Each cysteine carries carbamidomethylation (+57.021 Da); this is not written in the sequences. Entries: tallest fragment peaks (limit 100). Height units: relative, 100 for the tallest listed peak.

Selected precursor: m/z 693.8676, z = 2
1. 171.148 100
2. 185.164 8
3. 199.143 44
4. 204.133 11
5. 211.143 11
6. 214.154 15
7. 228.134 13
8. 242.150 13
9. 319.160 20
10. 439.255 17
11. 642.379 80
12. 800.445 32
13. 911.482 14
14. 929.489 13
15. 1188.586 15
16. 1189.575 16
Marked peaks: a2 (171.15), y6 (642.38), b2 (199.14), y8 (800.45), y3 (319.16), internal-PLID (439.26), y12 (1188.59), y9-H2O (911.48), internal-VAG (228.13), y9 (929.49), internal-PL (211.14), y2 (204.13)
Assignment: VVAGMEGTPLIDGK
Chance of being right: 0.90
Mass error: -1.3 ppm
Share of listed intensity explained: 87%
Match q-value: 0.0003
Precursor neutral mass: 1385.721 Da

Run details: Sample conditions: organism: Trichodesmium; material: colonies of mixed morphology; setting: open ocean surface, subtropical Atlantic; extract: SDS protein extract, tryptic digest. Digestion of the proteins employed trypsin. The instrument was Q Exactive HF.